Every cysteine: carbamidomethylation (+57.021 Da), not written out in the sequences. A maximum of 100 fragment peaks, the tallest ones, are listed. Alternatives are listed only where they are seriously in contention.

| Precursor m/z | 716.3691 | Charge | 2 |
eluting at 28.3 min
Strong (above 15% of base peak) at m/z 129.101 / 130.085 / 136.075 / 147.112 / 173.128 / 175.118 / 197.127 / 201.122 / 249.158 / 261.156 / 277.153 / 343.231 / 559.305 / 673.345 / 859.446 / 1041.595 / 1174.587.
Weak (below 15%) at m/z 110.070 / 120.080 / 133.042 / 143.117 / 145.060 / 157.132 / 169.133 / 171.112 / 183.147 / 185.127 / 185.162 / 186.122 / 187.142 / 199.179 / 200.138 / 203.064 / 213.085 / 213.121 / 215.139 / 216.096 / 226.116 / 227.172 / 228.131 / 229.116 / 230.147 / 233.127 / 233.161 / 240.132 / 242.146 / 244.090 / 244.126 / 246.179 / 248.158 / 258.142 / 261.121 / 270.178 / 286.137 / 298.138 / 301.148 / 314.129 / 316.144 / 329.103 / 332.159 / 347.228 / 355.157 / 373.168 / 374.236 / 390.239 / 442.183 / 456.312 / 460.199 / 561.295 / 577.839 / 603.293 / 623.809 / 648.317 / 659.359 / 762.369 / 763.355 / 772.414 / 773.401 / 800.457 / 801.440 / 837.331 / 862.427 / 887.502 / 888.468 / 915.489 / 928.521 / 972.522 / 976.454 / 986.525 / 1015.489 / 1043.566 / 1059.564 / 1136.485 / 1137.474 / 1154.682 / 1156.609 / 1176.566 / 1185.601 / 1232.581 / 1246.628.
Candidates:
#1 SGIDSISVNPDTVK 0.99
Modifications: none | Chemical formula: C60H102N16O24 | Monoisotopic mass: 1430.7253 Da | Precursor error: -1.1 ppm | Explained intensity: 32% | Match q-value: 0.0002 | Measured neutral mass: 1430.724 Da
Annotated peaks: y1-H2O at 129.10; y1 at 147.11; y8 at 859.45; y5 at 559.31; y6 at 673.35; y11 at 1174.59; y1-NH3 at 130.09; y9 at 972.52; y10 at 1059.56; b3 at 258.14; y7 at 772.41; b4 at 373.17; y2 at 246.18; y3 at 347.23; b2 at 145.06; b5 at 460.20; int SVN at 301.15; b4-H2O at 355.16; int GID at 286.14; b3-H2O at 240.13; int PDT at 314.13; a3 at 230.15
Looks chimeric with: IYILQARPETVK (2+), giving b2 at 277.15; b3 at 390.24; y7 at 800.46; y9 at 1041.60; y10 at 1154.68

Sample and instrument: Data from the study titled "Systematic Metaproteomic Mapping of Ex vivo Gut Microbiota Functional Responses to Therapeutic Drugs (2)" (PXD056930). The sample: organism: human gut metagenome; material: feces (ex vivo cultured gut microbiota). Proteins were digested with trypsin. The spectra come from Orbitrap Exploris 480, and fragmentation was by HCD.